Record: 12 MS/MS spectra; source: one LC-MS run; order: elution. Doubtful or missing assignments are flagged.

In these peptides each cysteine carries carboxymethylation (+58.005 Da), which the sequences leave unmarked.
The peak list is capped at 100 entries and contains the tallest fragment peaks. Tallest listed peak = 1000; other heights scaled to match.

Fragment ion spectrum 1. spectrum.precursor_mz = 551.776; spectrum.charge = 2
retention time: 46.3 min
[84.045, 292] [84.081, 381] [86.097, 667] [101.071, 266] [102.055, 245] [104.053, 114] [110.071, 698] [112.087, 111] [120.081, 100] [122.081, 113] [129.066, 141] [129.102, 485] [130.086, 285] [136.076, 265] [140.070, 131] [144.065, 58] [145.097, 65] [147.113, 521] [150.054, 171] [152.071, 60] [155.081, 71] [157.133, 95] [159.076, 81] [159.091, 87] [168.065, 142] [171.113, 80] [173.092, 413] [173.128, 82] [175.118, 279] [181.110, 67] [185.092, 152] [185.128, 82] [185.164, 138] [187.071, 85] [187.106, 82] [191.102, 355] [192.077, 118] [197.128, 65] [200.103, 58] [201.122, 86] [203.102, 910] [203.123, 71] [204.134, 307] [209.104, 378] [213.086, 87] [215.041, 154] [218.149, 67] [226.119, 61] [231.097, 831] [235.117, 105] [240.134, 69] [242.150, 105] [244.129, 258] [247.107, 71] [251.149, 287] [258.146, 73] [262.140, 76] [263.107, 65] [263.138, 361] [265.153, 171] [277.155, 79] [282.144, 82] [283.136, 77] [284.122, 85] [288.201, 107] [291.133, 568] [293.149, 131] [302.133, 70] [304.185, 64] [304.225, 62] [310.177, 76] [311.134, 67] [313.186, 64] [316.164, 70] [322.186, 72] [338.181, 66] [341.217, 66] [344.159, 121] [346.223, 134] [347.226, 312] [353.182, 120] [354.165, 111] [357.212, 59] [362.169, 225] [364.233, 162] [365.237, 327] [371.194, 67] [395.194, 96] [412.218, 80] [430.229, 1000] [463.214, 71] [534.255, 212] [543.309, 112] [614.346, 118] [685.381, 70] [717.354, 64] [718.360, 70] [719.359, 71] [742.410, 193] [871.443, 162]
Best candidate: TEEGAALPEGK selected as M+1 (prob. 0.99)
Fragment annotation:
m/z 430.229: y(4)
m/z 203.102: a(2)
m/z 231.097: b(2)
m/z 86.097: immonium L/I
m/z 147.113: y(1)
m/z 129.102: y(1)-H2O
m/z 84.081: immonium K-NH3
m/z 204.134: y(2)
m/z 84.045: immonium E-H2O
m/z 130.086: y(1)-NH3
m/z 102.055: immonium E
m/z 742.410: y(8)
m/z 871.443: y(9)
m/z 614.346: y(6)
m/z 543.309: y(5)
m/z 213.086: b(2)-H2O
m/z 284.122: internal-PEG
m/z 187.106: y(2)-NH3
m/z 412.218: y(4)-H2O
m/z 685.381: y(7)
m/z 313.186: internal-GAAL
m/z 200.103: internal-GAA

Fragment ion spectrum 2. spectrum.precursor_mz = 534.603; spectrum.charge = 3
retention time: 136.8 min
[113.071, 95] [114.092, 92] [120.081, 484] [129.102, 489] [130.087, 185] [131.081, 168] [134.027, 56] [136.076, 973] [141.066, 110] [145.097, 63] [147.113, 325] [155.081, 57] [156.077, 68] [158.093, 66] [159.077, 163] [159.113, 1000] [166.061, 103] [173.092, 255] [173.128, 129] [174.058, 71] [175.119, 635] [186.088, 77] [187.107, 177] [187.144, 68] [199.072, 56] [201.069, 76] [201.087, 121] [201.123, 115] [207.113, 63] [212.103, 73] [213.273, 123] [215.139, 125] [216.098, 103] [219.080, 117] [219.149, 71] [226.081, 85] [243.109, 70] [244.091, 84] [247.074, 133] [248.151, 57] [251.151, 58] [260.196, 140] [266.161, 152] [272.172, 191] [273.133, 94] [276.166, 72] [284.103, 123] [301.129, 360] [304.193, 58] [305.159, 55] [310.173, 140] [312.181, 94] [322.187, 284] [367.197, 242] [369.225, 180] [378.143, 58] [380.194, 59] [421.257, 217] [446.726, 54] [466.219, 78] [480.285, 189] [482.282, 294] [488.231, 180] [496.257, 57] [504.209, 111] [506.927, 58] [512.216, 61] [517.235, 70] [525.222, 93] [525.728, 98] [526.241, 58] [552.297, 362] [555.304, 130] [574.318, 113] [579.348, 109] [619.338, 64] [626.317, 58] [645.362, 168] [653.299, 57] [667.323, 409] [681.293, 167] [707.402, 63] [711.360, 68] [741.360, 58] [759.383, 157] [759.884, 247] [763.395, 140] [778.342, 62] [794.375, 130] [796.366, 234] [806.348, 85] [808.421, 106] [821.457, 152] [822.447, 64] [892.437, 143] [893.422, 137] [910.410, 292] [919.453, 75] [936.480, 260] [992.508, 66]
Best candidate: AENTHGAIYANAELK (prob. 0.90)
Fragment annotation:
m/z 136.076: immonium Y
m/z 129.102: y(1)-H2O
m/z 147.113: y(1)
m/z 173.092: a(2)
m/z 130.087: y(1)-NH3
m/z 645.362: y(6)
m/z 681.293: b(7)
m/z 260.196: y(2)
m/z 794.375: b(8)
m/z 201.087: b(2)
m/z 574.318: y(5)
m/z 808.421: y(7)
m/z 653.299: a(7)

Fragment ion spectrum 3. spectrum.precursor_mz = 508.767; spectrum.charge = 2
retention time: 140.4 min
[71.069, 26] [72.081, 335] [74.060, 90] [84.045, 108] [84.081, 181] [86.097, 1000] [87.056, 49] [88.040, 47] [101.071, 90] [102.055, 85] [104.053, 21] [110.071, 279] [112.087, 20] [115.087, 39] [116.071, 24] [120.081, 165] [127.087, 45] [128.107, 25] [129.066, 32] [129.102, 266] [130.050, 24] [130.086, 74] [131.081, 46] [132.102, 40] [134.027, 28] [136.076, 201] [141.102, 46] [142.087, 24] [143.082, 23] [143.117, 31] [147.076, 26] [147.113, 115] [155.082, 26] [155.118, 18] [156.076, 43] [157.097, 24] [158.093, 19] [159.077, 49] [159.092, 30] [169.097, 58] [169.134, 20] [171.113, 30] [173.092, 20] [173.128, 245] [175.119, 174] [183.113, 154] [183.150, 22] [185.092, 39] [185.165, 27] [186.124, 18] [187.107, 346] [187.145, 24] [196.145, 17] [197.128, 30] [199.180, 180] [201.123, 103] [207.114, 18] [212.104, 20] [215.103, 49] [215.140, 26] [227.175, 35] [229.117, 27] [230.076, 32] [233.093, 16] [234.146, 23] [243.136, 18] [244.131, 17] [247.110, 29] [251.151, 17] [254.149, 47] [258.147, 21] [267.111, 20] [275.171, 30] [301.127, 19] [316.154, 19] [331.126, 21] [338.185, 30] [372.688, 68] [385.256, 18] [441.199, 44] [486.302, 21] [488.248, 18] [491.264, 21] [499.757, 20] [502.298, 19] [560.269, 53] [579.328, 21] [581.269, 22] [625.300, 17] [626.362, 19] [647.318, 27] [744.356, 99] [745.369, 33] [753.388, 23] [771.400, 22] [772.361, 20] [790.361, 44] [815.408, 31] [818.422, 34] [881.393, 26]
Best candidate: VTAPCTPLR selected as M+1 (prob. 0.90)
Fragment annotation:
m/z 86.097: immonium L/I
m/z 72.081: immonium V
m/z 173.128: a(2)
m/z 175.119: y(1)
m/z 183.113: b(2)-H2O
m/z 201.123: b(2)
m/z 74.060: immonium T
m/z 372.688: y(6)++
m/z 254.149: b(3)-H2O
m/z 815.408: y(7)
m/z 647.318: y(5)
m/z 486.302: y(4)
m/z 112.087: immonium R-NH3
m/z 499.757: p-NH3++
m/z 158.093: y(1)-NH3
m/z 385.256: y(3)

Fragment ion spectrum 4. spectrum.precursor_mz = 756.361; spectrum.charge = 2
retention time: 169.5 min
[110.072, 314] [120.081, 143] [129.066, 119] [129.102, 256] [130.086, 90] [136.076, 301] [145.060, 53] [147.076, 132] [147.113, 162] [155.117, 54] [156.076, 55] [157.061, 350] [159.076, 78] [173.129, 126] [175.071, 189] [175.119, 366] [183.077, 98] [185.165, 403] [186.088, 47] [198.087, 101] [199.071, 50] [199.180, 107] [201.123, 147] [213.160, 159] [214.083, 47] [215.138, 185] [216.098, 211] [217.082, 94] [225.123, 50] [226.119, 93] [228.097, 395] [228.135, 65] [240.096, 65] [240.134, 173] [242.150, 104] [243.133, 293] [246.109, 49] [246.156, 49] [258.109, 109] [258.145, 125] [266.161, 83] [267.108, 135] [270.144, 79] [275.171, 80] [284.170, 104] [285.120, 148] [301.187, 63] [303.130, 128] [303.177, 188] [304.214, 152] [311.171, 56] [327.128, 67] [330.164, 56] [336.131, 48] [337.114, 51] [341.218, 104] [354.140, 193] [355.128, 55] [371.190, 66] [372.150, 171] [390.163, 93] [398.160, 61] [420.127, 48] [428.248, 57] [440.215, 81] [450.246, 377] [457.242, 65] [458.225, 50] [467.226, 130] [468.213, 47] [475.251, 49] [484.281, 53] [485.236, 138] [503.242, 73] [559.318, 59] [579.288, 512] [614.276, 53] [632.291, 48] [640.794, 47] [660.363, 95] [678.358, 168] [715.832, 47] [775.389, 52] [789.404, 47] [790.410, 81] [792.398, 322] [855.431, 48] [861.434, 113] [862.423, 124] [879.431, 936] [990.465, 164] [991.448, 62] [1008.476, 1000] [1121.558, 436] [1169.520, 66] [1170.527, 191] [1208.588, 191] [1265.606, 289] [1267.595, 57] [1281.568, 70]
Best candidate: SSAGSLESNVEFQR selected as M+1 (prob. 0.99)
Fragment annotation:
m/z 1008.476: y(8)
m/z 879.431: y(7)
m/z 579.288: y(4)
m/z 1121.558: y(9)
m/z 228.097: b(3)-H2O
m/z 450.246: y(3)
m/z 175.119: y(1)
m/z 157.061: b(2)-H2O
m/z 792.398: y(6)
m/z 243.133: internal-LE
m/z 1265.606: y(11)
m/z 216.098: internal-SAG
m/z 1208.588: y(10)
m/z 175.071: b(2)
m/z 303.177: y(2)
m/z 215.138: internal-LE-CO
m/z 240.134: internal-GSL-H2O
m/z 372.150: b(5)-H2O
m/z 678.358: y(5)
m/z 990.465: y(8)-H2O
m/z 285.120: b(4)-H2O
m/z 201.123: internal-SL
m/z 120.081: immonium F
m/z 485.236: b(6)-H2O
m/z 147.076: a(2)
m/z 303.130: b(4)
m/z 173.129: internal-SL-CO
m/z 258.145: internal-GSL
m/z 129.066: internal-AG
m/z 198.087: internal-SAG-H2O
m/z 217.082: internal-ES
m/z 390.163: b(5)
m/z 440.215: y(7)++
m/z 159.076: internal-SA
m/z 503.242: b(6)
m/z 991.448: y(8)-NH3
m/z 330.164: internal-SLE
m/z 614.276: b(7)-H2O
m/z 145.060: internal-GS
m/z 225.123: internal-LE-H2O
m/z 199.071: internal-ES-H2O
m/z 475.251: a(6)
m/z 246.109: b(3)
m/z 632.291: b(7)

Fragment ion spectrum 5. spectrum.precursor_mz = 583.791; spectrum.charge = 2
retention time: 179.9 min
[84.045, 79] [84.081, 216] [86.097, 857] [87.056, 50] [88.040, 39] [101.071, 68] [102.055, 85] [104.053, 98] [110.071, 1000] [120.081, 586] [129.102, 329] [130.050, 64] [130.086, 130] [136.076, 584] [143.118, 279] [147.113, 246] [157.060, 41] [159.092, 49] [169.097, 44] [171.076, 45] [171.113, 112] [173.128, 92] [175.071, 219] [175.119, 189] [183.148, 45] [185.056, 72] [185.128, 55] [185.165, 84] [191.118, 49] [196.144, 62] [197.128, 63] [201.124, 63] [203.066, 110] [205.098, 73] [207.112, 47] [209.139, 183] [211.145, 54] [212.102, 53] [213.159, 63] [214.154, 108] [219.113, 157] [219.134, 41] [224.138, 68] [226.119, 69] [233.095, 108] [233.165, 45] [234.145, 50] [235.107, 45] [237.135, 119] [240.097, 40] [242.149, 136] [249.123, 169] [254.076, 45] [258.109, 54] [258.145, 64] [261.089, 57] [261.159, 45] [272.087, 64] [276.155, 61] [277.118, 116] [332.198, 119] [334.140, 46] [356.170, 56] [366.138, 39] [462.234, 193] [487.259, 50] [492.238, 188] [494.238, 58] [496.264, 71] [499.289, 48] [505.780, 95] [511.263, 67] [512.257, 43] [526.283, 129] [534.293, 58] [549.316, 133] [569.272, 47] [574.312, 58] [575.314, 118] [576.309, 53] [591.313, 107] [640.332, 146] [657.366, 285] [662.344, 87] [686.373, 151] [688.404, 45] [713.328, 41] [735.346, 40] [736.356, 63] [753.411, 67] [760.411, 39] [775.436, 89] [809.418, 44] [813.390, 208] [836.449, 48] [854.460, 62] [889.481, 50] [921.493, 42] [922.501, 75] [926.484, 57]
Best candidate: DSSTSLIWEK selected as M+1 (prob. 0.98)
Fragment annotation:
m/z 86.097: immonium L/I
m/z 129.102: y(1)-H2O
m/z 147.113: y(1)
m/z 175.071: a(2)
m/z 84.081: immonium K-NH3
m/z 462.234: y(3)
m/z 130.086: y(1)-NH3
m/z 575.314: y(4)
m/z 203.066: b(2)
m/z 775.436: y(6)
m/z 102.055: immonium E
m/z 84.045: immonium E-H2O
m/z 185.056: b(2)-H2O
m/z 258.145: y(2)-H2O
m/z 272.087: b(3)-H2O
m/z 276.155: y(2)
m/z 159.092: immonium W
m/z 688.404: y(5)
m/z 88.040: a(1)

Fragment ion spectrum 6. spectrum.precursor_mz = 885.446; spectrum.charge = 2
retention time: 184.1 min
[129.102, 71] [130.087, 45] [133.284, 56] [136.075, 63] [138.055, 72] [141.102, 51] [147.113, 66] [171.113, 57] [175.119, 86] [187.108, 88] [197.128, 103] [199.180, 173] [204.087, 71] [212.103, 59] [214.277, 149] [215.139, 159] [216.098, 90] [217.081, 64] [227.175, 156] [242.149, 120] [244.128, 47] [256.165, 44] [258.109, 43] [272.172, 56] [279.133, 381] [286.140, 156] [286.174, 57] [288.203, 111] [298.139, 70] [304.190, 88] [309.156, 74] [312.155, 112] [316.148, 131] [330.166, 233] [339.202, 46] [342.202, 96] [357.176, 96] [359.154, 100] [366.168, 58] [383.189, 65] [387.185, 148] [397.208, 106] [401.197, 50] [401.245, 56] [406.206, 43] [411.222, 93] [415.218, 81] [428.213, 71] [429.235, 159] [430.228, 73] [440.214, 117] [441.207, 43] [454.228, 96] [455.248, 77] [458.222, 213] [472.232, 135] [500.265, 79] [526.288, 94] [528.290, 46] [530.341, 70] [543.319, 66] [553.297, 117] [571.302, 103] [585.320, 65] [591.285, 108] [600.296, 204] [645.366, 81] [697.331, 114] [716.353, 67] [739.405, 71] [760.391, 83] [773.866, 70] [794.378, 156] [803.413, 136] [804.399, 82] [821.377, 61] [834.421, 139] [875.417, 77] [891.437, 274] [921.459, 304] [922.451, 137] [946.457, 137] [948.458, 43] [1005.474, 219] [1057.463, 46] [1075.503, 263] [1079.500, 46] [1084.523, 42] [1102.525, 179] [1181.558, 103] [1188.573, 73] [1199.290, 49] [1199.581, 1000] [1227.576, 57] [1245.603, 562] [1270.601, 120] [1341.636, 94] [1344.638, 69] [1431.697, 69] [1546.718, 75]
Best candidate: LTDVAAPPGGPPPPHSPY (prob. 0.99)
Fragment annotation:
m/z 1199.581: y(12)
m/z 279.133: y(2)
m/z 891.437: y(8)
m/z 330.166: b(3)
m/z 1005.474: y(10)
m/z 600.296: y(12)++
m/z 1102.525: y(11)
m/z 215.139: b(2)
m/z 429.235: b(4)
m/z 286.140: internal-DVA
m/z 794.378: y(7)
m/z 387.185: internal-TDVA
m/z 316.148: internal-TDV
m/z 242.149: internal-VAA
m/z 1270.601: y(13)
m/z 553.297: b(6)-H2O
m/z 697.331: y(6)
m/z 312.155: b(3)-H2O
m/z 591.285: y(12)-H2O++
m/z 571.302: b(6)
m/z 197.128: b(2)-H2O
m/z 1181.558: y(12)-H2O
m/z 357.176: internal-DVAA
m/z 1341.636: y(14)
m/z 411.222: b(4)-H2O
m/z 500.265: b(5)
m/z 309.156: internal-PPGG
m/z 298.139: internal-TDV-H2O
m/z 136.075: immonium Y
m/z 212.103: internal-PGG
m/z 366.168: y(3)
m/z 339.202: internal-VAAP
m/z 406.206: internal-PPGGP
m/z 948.458: y(9)
m/z 1084.523: y(11)-H2O

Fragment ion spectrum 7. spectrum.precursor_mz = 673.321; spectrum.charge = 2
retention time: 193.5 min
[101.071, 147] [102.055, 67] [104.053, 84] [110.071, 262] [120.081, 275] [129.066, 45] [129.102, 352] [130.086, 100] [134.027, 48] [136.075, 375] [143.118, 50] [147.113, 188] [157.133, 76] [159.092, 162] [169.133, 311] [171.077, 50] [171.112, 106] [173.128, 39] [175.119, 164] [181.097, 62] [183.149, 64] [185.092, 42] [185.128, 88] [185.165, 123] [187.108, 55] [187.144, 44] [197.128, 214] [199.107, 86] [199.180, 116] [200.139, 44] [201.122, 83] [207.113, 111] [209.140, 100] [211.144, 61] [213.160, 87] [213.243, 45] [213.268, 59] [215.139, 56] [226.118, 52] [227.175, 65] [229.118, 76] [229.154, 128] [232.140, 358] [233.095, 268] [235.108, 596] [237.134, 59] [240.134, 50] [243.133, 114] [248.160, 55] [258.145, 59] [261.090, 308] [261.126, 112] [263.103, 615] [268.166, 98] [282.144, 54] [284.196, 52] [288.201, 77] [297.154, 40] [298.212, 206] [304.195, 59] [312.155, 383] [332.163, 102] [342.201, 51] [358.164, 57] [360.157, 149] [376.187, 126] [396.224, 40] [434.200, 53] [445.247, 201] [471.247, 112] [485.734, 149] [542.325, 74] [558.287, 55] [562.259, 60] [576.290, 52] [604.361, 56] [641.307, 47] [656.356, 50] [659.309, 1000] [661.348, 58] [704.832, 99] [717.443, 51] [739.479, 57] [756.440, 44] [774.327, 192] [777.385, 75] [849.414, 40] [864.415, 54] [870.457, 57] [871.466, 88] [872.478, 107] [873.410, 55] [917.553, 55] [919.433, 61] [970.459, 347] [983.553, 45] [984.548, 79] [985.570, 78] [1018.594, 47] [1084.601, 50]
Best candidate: DFLPVDPGASN(+0.98)GR (prob. 0.99)
Fragment annotation:
m/z 659.309: y(7)
m/z 263.103: b(2)
m/z 235.108: a(2)
m/z 312.155: internal-PVD
m/z 232.140: y(2)
m/z 970.459: y(10)
m/z 120.081: immonium F
m/z 175.119: y(1)
m/z 485.734: y(10)++
m/z 376.187: b(3)
m/z 562.259: y(6)
m/z 873.410: y(9)
m/z 434.200: y(4)
m/z 226.118: internal-PGA
m/z 641.307: y(7)-H2O

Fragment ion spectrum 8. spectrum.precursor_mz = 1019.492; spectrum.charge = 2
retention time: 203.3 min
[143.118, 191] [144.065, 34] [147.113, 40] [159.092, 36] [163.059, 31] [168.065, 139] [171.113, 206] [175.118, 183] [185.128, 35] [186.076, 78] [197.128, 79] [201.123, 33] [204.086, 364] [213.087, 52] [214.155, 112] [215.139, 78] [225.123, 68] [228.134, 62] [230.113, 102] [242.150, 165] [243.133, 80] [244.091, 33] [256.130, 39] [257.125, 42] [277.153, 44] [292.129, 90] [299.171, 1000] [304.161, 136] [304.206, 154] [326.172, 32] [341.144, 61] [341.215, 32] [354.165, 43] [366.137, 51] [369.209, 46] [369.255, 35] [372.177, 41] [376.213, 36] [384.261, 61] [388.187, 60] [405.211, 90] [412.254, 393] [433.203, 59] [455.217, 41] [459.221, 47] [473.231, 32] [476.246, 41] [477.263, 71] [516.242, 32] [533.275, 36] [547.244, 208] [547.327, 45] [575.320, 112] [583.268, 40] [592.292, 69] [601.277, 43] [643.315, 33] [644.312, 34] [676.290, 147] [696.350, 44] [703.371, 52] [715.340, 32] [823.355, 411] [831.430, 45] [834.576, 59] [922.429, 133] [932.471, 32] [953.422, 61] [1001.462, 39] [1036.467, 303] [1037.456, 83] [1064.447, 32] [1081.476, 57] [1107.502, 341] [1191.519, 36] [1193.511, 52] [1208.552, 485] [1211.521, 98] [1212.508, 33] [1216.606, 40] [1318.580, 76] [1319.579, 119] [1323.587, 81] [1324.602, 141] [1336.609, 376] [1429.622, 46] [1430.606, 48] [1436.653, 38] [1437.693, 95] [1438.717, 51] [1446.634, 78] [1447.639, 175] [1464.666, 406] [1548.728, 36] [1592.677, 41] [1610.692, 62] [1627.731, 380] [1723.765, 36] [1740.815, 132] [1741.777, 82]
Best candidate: ELETQLLEQCTVDTSAAK selected as M+1 (prob. 0.60) or ELETQLLEQ(+0.98)CTVDTSAAK (prob. 0.25)
The extra dalton could be deamidation or an isotope peak.
Fragment annotation (first sequence):
m/z 1323.587: y(12)
m/z 243.133: b(2)
m/z 215.139: a(2)
m/z 477.263: y(5)
m/z 592.292: y(6)
m/z 225.123: b(2)-H2O
m/z 953.422: y(9)
m/z 1081.476: y(10)
m/z 1193.511: y(11)-NH3
m/z 696.350: b(6)-H2O
m/z 354.165: b(3)-H2O
m/z 601.277: b(5)
m/z 455.217: b(4)-H2O
m/z 372.177: b(3)
m/z 583.268: b(5)-H2O
m/z 147.113: y(1)
m/z 376.213: y(4)
m/z 201.123: y(2)-NH3
m/z 1064.447: y(10)-NH3
m/z 473.231: b(4)

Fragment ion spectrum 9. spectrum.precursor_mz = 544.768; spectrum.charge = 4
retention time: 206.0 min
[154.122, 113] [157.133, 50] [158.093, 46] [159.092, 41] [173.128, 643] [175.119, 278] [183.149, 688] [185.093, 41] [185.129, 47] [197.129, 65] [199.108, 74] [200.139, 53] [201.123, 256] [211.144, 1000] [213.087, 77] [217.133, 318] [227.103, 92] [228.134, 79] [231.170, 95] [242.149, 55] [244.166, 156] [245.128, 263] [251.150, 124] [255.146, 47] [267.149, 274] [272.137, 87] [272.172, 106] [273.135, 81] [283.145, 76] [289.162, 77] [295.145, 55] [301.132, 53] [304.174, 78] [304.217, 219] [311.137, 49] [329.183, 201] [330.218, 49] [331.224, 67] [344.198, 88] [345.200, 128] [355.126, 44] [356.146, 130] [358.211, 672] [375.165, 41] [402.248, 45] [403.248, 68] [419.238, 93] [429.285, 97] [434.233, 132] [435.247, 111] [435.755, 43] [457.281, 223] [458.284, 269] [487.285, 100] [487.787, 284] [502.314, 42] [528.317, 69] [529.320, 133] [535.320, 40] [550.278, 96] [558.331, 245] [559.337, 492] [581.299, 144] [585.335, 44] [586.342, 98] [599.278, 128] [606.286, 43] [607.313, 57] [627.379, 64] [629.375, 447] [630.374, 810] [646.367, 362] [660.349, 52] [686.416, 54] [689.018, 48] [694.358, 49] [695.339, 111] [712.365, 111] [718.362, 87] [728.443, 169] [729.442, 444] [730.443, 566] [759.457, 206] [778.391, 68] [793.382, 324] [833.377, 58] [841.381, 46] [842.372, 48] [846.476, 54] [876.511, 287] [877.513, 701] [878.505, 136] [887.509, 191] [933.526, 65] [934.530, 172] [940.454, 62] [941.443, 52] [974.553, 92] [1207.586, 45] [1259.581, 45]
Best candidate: VTPEELHYFVQN(+0.98)HFTSAR (prob. 0.75) or VTPEELHYFVQ(+0.98)NHFTSAR (prob. 0.05)
Localization is not certain.
Fragment annotation (first sequence):
m/z 173.128: a(2)
m/z 175.119: y(1)
m/z 201.123: b(2)
m/z 581.299: y(5)
m/z 434.233: y(4)
m/z 718.362: y(6)
m/z 833.377: y(7)
m/z 158.093: y(1)-NH3
m/z 1207.586: y(10)

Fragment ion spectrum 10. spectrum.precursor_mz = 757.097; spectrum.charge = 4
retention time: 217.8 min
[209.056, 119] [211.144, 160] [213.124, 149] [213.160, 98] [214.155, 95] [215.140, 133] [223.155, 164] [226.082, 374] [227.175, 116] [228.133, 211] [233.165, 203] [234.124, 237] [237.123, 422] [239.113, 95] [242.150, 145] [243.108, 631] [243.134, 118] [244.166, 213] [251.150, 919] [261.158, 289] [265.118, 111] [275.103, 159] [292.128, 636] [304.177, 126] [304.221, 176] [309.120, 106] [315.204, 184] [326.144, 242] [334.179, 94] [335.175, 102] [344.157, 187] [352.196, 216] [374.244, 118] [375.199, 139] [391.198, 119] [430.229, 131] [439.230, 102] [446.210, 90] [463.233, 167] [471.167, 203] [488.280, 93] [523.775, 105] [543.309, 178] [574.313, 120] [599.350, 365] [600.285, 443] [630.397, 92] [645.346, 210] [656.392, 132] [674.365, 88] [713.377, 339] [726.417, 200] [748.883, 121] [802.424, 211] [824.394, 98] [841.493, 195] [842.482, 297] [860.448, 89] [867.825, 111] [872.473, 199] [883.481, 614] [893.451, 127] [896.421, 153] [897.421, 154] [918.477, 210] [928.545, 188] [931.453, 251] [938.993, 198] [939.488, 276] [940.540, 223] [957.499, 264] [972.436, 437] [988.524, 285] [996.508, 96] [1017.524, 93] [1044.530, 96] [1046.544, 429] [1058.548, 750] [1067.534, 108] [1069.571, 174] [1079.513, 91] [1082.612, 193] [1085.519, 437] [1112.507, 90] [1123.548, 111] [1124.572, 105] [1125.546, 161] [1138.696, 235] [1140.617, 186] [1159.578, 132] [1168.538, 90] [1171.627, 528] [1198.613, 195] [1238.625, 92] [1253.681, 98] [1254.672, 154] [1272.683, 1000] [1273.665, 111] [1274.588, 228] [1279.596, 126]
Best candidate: IHTYSSPTFCDHCGSLLYGLIHQGMK selected as M+1 (prob. 0.90)
Fragment annotation:
m/z 251.150: b(2)
m/z 883.481: y(8)
m/z 600.285: y(5)
m/z 1046.544: y(9)
m/z 713.377: y(6)
m/z 352.196: b(3)
m/z 463.233: y(4)
m/z 223.155: a(2)
m/z 867.825: b(15)-H2O++
m/z 523.775: y(9)++
m/z 335.175: y(3)
m/z 446.210: y(4)-NH3
m/z 1168.538: y(20)++

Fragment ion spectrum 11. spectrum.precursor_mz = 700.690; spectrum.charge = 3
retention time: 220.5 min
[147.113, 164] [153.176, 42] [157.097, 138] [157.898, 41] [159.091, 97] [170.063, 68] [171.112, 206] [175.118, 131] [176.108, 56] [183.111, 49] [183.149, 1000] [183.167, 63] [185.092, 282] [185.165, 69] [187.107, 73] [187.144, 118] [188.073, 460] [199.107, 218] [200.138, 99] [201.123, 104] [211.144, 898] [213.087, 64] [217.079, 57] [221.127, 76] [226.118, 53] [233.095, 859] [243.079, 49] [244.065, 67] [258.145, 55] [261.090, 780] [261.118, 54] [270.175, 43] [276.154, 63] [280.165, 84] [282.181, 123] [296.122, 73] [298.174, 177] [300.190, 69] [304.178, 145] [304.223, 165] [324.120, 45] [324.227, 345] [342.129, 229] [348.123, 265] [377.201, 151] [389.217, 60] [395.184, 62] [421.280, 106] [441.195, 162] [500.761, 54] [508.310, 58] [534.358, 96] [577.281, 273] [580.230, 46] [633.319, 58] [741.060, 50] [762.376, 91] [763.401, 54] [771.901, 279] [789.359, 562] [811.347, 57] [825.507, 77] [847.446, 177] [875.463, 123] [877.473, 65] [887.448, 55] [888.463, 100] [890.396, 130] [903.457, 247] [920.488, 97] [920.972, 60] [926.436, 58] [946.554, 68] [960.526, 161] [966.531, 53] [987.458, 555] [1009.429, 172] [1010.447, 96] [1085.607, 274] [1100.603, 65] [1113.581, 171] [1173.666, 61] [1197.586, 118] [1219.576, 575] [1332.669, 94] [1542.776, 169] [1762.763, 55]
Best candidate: no confident match

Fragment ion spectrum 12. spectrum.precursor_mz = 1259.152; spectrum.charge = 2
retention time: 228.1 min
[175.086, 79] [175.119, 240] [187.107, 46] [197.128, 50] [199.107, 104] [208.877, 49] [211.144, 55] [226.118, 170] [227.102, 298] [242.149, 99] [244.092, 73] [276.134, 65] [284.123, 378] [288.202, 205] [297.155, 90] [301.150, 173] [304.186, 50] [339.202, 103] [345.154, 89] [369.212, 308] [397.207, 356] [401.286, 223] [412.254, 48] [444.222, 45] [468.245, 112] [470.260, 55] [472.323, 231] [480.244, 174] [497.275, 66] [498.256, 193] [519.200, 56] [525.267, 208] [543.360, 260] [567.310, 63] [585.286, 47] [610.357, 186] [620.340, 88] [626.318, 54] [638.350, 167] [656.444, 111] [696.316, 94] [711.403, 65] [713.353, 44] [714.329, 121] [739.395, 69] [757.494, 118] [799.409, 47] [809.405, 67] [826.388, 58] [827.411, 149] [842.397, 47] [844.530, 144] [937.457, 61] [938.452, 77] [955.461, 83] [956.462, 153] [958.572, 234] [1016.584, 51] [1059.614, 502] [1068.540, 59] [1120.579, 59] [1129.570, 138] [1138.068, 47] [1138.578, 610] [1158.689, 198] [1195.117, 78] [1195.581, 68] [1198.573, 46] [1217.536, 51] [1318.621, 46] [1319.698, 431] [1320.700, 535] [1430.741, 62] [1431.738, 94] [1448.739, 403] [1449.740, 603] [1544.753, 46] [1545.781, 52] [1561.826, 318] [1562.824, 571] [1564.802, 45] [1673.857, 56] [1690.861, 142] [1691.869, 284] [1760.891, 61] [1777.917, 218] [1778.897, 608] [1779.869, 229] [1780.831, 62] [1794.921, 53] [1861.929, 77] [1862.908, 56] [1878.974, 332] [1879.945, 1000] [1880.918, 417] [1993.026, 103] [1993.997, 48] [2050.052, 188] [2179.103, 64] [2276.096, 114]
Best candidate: GALPEGITSELECVTNSTLAAIIR selected as M+1 (prob. 0.99)
Fragment annotation:
m/z 1138.578: y(21)++ isotope
m/z 1449.740: y(13) isotope
m/z 1562.824: y(14) isotope
m/z 1320.700: y(12) isotope
m/z 1059.614: y(10)
m/z 1319.698: y(12)
m/z 1448.739: y(13)
m/z 284.123: internal-PEG
m/z 397.207: internal-LPEG
m/z 1561.826: y(14)
m/z 1691.869: y(15) isotope
m/z 543.360: y(5)
m/z 175.119: y(1)
m/z 958.572: y(9)
m/z 472.323: y(4)
m/z 401.286: y(3)
m/z 1777.917: y(16)
m/z 525.267: b(6)
m/z 288.202: y(2)
m/z 1158.689: y(11)
m/z 498.256: internal-PEGIT
m/z 610.357: a(7)
m/z 638.350: b(7)
m/z 956.462: b(10) isotope
m/z 844.530: y(8)
m/z 1690.861: y(15)
m/z 1129.570: y(21)-NH3++
m/z 757.494: y(7)
m/z 468.245: b(5)
m/z 656.444: y(6)
m/z 339.202: b(4)
m/z 242.149: b(3)
m/z 1431.738: y(13)-H2O isotope
m/z 620.340: b(7)-H2O
m/z 955.461: b(10)
m/z 1861.929: y(17)-NH3
m/z 938.452: b(10)-H2O isotope
m/z 739.395: b(8)
m/z 497.275: a(6)
m/z 711.403: a(8)
m/z 1430.741: y(13)-H2O
m/z 937.457: b(10)-H2O
m/z 1760.891: y(16)-NH3
m/z 1673.857: y(15)-NH3
m/z 585.286: internal-PEGITS
m/z 1138.068: y(21)++

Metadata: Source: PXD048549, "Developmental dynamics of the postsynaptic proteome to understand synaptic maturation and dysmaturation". The study covers Callithrix jacchus and Mus musculus. The sample: health: normal; time: adult; extract: postsynaptic density fraction. Digestion was done with trypsin. Acquisition details: instrument Q Exactive HF-X, fragmentation HCD.